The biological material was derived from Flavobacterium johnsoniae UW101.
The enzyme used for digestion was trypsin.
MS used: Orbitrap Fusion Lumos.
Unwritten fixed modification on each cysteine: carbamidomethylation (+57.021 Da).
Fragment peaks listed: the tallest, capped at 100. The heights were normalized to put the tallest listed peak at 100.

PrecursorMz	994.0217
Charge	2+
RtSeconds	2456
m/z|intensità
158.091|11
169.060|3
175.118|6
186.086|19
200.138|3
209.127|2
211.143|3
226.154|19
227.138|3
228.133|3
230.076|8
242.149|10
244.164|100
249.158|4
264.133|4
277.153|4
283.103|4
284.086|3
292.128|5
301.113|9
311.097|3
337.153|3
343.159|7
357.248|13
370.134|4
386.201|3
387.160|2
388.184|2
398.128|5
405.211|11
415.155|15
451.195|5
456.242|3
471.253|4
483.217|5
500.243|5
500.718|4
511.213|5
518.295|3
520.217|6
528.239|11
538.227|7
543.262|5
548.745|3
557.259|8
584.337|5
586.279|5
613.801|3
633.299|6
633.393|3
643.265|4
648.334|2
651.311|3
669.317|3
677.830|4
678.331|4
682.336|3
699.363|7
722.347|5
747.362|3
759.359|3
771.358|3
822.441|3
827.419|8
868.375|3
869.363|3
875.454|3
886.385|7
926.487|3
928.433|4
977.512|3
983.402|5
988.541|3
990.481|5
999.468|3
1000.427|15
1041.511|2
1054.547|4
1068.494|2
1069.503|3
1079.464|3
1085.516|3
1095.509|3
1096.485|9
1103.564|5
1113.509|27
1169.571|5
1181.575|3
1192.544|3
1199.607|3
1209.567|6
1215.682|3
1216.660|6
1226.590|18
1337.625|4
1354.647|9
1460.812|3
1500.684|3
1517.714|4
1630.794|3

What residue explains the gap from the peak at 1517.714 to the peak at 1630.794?
Spacing 113.080 -> leucine or isoleucine (L/I), residue mass 113.084.

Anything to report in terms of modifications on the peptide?
No modifications to list.

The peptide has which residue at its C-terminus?
Lysine (K)

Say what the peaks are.
158.091 a2, 169.060 b2-NH3, 186.086 b2, 200.138 int. NI-CO, 211.143 int. IP, 226.154 y2-H2O, 227.138 y2-NH3, 228.133 int. NI, 230.076 int. DN, 242.149 int. LQ, 244.164 y2, 249.158 int. YI-CO, 264.133 int. QY-CO, 277.153 int. YI, 283.103 b3-H2O, 284.086 b3-NH3, 292.128 int. QY, 301.113 b3, 343.159 int. DNI, 357.248 y3, 387.160 a4, 398.128 b4-NH3, 405.211 int. LQY, 415.155 b4, 456.242 int. DNLL, 471.253 int. NIDK, 500.243 a5, 500.718 b9++, 511.213 b5-NH3, 518.295 int. LLQY, 528.239 b5, 548.745 b10-NH3++, 557.259 b10++, 613.801 b11++, 633.393 y5, 643.265 b6, 669.317 b12-NH3++, 677.830 b12++, 678.331 b12++ 13C, 759.359 b13++, 771.358 b7, 868.375 b8-H2O, 869.363 b8-NH3, 886.385 b8, 983.402 b9-NH3, 1000.427 b9, 1085.516 a10, 1095.509 b10-H2O, 1096.485 b10-NH3, 1113.509 b10, 1209.567 b11-NH3, 1226.590 b11, 1337.625 b12-NH3, 1354.647 b12, 1500.684 b13-NH3, 1517.714 b13, 1630.794 b14

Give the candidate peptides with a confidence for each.
1) NADNIDKDNLLQYIIPK	very strong

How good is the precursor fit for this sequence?
Since the calculated m/z is 994.0284, the error works out to -6.7 ppm.

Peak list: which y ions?
y2, y3 and y5.

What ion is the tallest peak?
That's y2 at m/z 244.164, in other words the last 2 residues (PK), charge 1+.

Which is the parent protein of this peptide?
ATP-dependent Clp protease ATP-binding subunit ClpX (clpX, A5FJ88), residues 269 to 285.